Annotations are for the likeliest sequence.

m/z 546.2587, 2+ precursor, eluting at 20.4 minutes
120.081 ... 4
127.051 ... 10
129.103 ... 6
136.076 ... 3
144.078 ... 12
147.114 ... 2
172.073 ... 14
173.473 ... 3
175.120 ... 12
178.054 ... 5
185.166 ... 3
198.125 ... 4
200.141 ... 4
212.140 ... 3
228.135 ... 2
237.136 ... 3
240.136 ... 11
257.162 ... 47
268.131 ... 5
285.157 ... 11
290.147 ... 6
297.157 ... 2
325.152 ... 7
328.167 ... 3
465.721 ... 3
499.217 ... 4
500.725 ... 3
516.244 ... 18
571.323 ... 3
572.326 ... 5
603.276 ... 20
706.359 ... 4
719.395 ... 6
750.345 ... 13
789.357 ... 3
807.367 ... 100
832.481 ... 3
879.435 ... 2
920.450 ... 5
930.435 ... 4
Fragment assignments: 175.12: y1+, 290.15: y2+, 516.24: y4+, 603.28: y5+, 750.35: y6+, 807.37: y7+, 920.45: y8+, 172.07: b1+, 285.16: b2+, 499.22: y4-NH3+, 789.36: y7-H2O+, 268.13: b2-NH3+, 325.15: b3-NH3+, 144.08: a1+, 257.16: a2+, 120.08: immonium F
Possible peptides: {"(cam)-NLGFSPEDR": "fair, 80%", "none of these": "speculative, 20%"}

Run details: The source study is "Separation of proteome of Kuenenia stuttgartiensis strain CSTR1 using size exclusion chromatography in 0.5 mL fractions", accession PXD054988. Taxonomy: Candidatus Kuenenia stuttgartensis. Proteins were digested with trypsin. Mass spectrometer Orbitrap Fusion, fragmentation HCD.